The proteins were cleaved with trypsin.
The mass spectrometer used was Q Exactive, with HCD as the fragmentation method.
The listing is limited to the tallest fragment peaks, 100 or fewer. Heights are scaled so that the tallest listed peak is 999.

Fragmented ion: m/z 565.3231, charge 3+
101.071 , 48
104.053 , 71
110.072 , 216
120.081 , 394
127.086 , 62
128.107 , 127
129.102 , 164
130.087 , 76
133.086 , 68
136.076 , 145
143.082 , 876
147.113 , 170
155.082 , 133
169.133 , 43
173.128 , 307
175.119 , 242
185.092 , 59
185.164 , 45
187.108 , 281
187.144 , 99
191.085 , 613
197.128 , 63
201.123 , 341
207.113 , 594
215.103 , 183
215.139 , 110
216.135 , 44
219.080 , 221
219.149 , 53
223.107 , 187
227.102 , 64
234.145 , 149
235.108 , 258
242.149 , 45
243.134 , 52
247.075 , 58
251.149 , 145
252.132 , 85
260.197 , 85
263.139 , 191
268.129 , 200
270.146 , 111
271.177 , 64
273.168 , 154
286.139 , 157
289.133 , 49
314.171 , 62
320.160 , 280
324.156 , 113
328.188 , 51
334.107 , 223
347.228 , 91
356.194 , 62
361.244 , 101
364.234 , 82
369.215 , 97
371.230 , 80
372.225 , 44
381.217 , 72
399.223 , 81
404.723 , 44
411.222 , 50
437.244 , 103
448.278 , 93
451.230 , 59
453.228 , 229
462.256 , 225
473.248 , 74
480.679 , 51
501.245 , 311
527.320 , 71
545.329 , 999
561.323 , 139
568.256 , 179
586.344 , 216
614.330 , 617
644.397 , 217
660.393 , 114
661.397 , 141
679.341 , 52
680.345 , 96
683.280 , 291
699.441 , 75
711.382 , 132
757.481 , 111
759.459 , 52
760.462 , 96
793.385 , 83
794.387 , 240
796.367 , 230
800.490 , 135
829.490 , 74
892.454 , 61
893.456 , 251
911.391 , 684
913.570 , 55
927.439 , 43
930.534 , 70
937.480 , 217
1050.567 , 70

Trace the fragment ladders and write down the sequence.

For the precursor at m/z 565.3231 in charge state 3+, the neutral mass is 1692.947 Da.

y ladder from the C-terminus, baseline water + proton = 19.018:
y1 147.113: +128.095 = K
y2 260.197: +113.084 = L/I
y3 361.244: +101.047 = T
y4 448.278: +87.034 = S
y5 545.329: +97.051 = P
y6 644.397: +99.068 = V
y7 757.481: +113.084 = L/I
MH+ minus the last y ion: 936.47 = a stretch of undetermined residues

Starting from a proton (1.007), the b series reads from the N-terminus:
b ion 501.245: +500.238 = a stretch of undetermined residues
b ion 614.330: +113.085 = L/I
b ion 711.382: +97.052 = P
b ion 937.480: +226.098 = a gap that could be E + P
b ion 1050.567: +113.087 = L/I

These singly charged ions give only part of the sequence: (500.238 Da)LP(226.098 Da)LVPSTLK. L is written for L/I.

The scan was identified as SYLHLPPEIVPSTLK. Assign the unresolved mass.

The gap of 500.238 is SYLH, calculated 500.238.
The gap of 226.098 is PE, calculated 226.095.
Whole peptide: calculated 1692.945 Da, measured 1692.947.

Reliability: 99%
Labelled peaks:
y(1)	147.113
y(2)	260.197
y(3)	361.244
y(4)	448.278
y(5)	545.329
y(5)²⁺	273.168
y(6)	644.397
y(7)	757.481
b(4)	501.245
b(5)	614.330
b(6)	711.382
b(6)²⁺	356.194
b(7)²⁺	404.723
b(8)	937.480
b(9)	1050.567
y(1)-H2O	129.102
y(1)-NH3	130.087
y(5)-H2O	527.320
a(2)	223.107
a(4)	473.248
int. PST-H2O	268.129
int. PST	286.139
int. PPE	324.156
int. LHL	364.234
int. PSTL	399.223
immonium H	110.072
immonium Y	136.076